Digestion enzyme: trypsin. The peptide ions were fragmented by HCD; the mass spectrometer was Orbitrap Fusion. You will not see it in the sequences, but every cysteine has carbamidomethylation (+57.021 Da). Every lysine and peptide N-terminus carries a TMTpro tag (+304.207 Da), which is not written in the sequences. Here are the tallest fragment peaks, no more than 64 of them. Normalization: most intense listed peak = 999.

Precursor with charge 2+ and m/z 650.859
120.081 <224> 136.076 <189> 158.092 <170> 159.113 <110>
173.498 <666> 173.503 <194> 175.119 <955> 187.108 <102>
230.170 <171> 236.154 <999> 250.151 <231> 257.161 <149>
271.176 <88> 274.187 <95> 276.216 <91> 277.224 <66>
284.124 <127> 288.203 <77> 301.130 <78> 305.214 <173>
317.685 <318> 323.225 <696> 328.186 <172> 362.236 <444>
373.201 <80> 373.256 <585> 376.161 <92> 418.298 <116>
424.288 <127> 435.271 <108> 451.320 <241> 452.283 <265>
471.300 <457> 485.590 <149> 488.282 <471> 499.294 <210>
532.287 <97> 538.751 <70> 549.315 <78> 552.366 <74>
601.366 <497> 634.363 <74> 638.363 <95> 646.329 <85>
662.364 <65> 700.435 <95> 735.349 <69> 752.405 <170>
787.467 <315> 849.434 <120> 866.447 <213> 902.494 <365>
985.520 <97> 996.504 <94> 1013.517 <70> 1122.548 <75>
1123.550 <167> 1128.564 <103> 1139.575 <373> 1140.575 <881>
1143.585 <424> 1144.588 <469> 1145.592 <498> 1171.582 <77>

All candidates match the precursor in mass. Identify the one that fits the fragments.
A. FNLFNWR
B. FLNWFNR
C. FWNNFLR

Option C. Matched b and y ion counts: 3 for A, 3 for B and 10 for C.

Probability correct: 0.99
Annotated peaks:
- 175.119: y1
- 452.283: b1
- 120.081: imm F
- 866.447: b4
- 305.214: cleaved tag
- 158.092: y1-NH3
- 752.405: b3
- 424.288: a1
- 849.434: y6
- 435.271: y3
- 985.520: a5
- 532.287: y4-NH3
- 638.363: b2
- 271.176: y2-NH3
- 646.329: y5-NH3
- 549.315: y4
- 288.203: y2
- 1013.517: b5